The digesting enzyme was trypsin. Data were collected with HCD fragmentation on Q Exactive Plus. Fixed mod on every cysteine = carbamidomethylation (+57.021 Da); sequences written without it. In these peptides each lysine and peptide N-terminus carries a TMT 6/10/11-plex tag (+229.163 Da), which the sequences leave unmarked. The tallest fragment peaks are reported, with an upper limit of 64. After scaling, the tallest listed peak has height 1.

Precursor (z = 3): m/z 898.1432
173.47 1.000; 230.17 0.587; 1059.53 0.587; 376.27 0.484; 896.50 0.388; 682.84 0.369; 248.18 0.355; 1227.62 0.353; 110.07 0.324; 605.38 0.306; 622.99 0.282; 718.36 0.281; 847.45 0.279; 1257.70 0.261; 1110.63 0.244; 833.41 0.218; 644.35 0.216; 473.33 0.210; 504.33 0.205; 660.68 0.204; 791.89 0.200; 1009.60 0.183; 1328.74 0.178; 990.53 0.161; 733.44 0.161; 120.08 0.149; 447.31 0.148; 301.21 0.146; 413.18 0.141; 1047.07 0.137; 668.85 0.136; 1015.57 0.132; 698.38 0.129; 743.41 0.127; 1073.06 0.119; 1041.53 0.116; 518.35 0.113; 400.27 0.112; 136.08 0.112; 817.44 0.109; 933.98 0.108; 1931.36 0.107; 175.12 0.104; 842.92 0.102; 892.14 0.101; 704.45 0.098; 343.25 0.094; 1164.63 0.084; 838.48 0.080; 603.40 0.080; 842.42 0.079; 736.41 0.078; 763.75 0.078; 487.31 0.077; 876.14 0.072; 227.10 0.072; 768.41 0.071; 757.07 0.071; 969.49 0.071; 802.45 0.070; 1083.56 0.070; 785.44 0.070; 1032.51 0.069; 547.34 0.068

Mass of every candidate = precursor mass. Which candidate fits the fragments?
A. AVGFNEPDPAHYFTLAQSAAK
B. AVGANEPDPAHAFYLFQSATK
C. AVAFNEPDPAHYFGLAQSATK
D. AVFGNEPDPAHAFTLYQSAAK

AVFGNEPDPAHAFTLYQSAAK, listed as D.

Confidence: 0.99
What each peak is:
imm(H)	110.07
imm(F)	120.08
imm(Y)	136.08
EP internal	227.10
intact tag	230.17
b1	301.21
y1	376.27
b2	400.27
y2	447.31
y3	518.35
b3	547.34
y4	605.38
b11 2+	682.84
b12 2+	718.36
y5	733.44
b13 2+	791.89
y13 2+	817.44
b14-H2O 2+	833.41
b14 2+	842.42
b14 2+ 13C	842.92
b6	847.45
precursor-H2O 3+	892.14
y6	896.50
b8	1059.53
y8	1110.63
b10	1227.62
y9	1257.70
y10	1328.74